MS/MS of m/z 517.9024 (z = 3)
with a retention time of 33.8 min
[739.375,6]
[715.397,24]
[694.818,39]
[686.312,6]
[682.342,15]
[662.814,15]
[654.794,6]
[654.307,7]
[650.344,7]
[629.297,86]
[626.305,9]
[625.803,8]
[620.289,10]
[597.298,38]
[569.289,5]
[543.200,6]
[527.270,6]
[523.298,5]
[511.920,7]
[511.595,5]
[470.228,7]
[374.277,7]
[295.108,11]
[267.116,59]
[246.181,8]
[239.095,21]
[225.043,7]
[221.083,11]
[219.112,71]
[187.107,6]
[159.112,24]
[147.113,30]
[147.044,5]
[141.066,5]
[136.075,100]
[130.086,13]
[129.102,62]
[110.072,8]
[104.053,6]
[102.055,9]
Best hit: YMGM[Oxidation]SNHPEDKVK (prob. 0.99)
Modifications: oxidation on M4
Molecular formula: C65H102N18O22S2
Mass error: -0.2 ppm
Cleavages seen: 7 of 12
Measured neutral mass: 1550.685 Da
Order taken from the database: G3-M4, S5-H7, P8-D10
Assignments: 136.075 immonium Y, 629.297 y11++, 129.102 y1-H2O, 267.116 a2, 694.818 y12++, 597.298 y11-CH4SO++, 147.113 y1, 715.397 y6, 662.814 y12-CH4SO++, 130.086 y1-NH3, 295.108 b2, 620.289 y11-H2O++, 102.055 immonium E, 110.072 immonium H, 246.181 y2, 374.277 y3, 470.228 int(PEDK), 527.270 y9++, 104.053 immonium M, 569.289 int(PEDKV)

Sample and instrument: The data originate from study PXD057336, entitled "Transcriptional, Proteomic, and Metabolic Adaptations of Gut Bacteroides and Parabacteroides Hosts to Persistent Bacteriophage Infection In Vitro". Enzymatic digestion was performed using trypsin. Fragmentation was carried out by HCD, with Orbitrap Exploris 480 as the instrument.